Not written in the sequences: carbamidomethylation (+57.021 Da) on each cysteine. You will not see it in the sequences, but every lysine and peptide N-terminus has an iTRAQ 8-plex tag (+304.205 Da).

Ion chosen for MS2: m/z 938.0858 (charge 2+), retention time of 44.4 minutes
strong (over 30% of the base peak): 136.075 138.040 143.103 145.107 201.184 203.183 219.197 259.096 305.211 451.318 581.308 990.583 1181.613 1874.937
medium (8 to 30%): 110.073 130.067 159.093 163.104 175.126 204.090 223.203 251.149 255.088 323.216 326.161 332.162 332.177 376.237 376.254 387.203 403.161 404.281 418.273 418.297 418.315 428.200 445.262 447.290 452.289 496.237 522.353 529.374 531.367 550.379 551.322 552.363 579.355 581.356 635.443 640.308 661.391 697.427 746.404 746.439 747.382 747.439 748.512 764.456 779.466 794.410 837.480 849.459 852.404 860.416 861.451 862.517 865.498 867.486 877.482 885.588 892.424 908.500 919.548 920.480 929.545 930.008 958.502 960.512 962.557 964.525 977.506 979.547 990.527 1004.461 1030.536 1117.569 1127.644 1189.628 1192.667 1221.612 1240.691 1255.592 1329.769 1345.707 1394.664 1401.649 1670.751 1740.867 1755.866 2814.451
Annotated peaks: [(110.073, "immonium H"), (376.254, "b1"), (447.290, "b2"), (451.318, "y1"), (522.353, "y2"), (635.443, "y3"), (746.439, "b5"), (748.512, "y4"), (877.482, "b6"), (885.588, "y5"), (929.545, "parent-NH3^2+"), (990.583, "b7"), (1127.644, "b8"), (1240.691, "b9"), (1329.769, "y9")]
Best hit: AAVEAMIHILAK
Certainty: secure
PTMs: only the fixed ones | Calculated monoisotopic mass: 1874.1273 Da | Precursor error: +15.9 ppm | Matched intensity: 18% | Neutral mass: 1874.157 Da | Order taken from the database: E4-A5

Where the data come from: Sample species: Arachis hypogaea. Recorded for this sample: run type: fraction series; material: shell; extract: high-pH reversed-phase peptide fraction; itraq channels: mixed treatment conditions. The digestion used trypsin. Analysis was carried out on TripleTOF 5600.